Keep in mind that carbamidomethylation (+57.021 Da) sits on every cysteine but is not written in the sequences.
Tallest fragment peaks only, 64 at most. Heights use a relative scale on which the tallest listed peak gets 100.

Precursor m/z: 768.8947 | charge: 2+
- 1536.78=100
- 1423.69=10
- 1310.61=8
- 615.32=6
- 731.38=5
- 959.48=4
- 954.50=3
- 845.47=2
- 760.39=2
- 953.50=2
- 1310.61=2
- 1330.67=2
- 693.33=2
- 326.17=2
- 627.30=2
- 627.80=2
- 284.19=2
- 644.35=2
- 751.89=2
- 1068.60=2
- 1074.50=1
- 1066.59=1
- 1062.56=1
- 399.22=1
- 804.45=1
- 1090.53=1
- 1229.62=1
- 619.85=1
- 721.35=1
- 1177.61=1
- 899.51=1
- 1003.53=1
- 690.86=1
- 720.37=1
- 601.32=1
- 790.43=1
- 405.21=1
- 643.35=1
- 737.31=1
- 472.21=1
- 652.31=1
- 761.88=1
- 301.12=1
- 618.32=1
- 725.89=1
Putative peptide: ILGYMDIGRNEGAK
How sure: 0.99
Competing matches: nothing close
PTMs: none | Intensity explained: 68% | Bonds covered: 7 of 13 | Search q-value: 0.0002 | Precursor neutral mass: 1535.775 Da | Order taken from the database: G8-K14
Annotated peaks:
m/z 627.30: y11(2+)
m/z 693.33: b6
m/z 731.38: y7
m/z 760.39: parent-NH3(2+)
m/z 959.48: y9
m/z 1090.53: y10
m/z 1310.61: y12
m/z 1423.69: y13
m/z 1536.78: parent

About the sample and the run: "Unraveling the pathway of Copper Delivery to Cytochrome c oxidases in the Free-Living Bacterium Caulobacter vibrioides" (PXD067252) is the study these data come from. The sample material stems from Caulobacter vibrioides NA1000. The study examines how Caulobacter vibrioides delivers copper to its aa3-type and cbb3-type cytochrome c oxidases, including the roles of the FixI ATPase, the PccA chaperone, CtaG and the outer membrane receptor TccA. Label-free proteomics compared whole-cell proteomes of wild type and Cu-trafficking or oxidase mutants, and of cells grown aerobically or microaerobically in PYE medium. Conditions of this sample: strain: NA1000; material: whole cells. Enzyme: trypsin. Run on timsTOF Pro.